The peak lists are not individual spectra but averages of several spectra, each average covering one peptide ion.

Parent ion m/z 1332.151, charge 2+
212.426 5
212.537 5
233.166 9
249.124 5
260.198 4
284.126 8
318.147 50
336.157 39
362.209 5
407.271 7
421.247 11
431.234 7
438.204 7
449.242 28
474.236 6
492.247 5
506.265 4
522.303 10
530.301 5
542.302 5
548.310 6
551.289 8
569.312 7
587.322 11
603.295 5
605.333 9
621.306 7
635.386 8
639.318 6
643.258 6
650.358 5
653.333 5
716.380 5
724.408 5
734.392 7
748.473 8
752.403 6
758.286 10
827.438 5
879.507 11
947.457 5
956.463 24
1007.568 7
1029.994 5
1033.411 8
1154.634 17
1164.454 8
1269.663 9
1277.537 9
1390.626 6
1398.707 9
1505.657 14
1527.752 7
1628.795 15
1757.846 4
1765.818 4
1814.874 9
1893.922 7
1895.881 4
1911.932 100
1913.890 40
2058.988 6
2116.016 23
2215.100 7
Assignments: y2+ +LK = 260.20 | y3+ +F = 407.27 | y4+ +D = 522.30 | y5+ +L = 635.39 | y6+ +L = 748.47 | y7+ +M = 879.51 | y8+ +Q = 1007.57 | y9+ +F = 1154.63 | y10+ +D = 1269.66 | y11+ +E = 1398.71 | y12+ +E = 1527.75 | y13+ +T = 1628.80 | y14+ +E = 1757.85 | y15+ +G = 1814.87 | y16+ +P = 1911.93 | y16++ = 956.46 | y17+ +F = 2058.99 | y17++ = 1029.99 | y18+ +G = 2116.02 | y19+ +V = 2215.10 | b3+ +STF = 336.16 | b4+ +I = 449.24 | b5+ +V = 548.31 | b6+ +G = 605.33 | b7+ +F = 752.40 | y16-H2O+ = 1893.92 | y16-H2O++ = 947.46 | b3-H2O+ = 318.15 | b4-H2O+ = 431.23 | b5-H2O+ = 530.30 | b6-H2O+ = 587.32 | b7-H2O+ = 734.39 | a4+ = 421.25 | a7+ = 724.41 | int(TF) = 249.12 | int(PGE) = 284.13 | int(TFI) = 362.21 | int(PGETEE) = 643.26
First choice: STFIVGFPGETEEDFQMLLDFLK (confidence 99%)
Elemental formula: C124H183N25O38S | Calculated mass: 2662.2877 Da | Bonds covered: 19 of 22 | Taxon: Escherichia coli

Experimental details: Origin (species): Escherichia coli. Fragmentation method: HCD.